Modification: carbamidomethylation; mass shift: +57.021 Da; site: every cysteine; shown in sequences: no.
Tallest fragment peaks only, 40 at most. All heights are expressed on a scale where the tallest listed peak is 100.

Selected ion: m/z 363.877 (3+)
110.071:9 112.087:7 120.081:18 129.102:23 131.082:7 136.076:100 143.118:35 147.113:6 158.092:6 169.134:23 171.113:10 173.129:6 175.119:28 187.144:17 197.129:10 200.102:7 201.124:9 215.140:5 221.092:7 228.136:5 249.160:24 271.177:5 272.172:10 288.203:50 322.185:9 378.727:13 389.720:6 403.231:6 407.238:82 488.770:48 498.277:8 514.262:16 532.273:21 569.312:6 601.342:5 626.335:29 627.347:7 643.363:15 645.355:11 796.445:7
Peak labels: 175.119 y1; 272.172 y2; 643.363 y6; 322.185 y6 2+; 378.727 y7 2+; 407.238 y8 2+; 488.770 y9 2+; 158.092 y1-NH3; 498.277 y4-NH3; 569.312 y5-NH3; 626.335 y6-NH3; 796.445 y8-NH3; 249.160 a2; 143.118 internal GL-CO; 171.113 internal GL; 221.092 internal YG; 228.136 internal GLG; 112.087 immonium R-NH3; 136.076 immonium Y
Plausible peptides: {"LYGLGASRPR": "secure, 99%"}
PTMs: none
Molecular formula: C48H80N16O13
Monoisotopic mass: 1088.6091 Da
Share of listed intensity explained: 63%
Protein: Keratin, type II cytoskeletal 7 (KRT7, P08729)
Measured neutral mass: 1088.609 Da
Order taken from the database: G5-R8

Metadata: The sample was taken from Homo sapiens. Conditions of this sample: material: integrin adhesion complexes from keratinocytes; time: 72 h culture; extract: DTBP-crosslinked integrin adhesion complex isolation, in-gel trypsin digestion. Digestion was done with trypsin. Instrument = Q Exactive HF.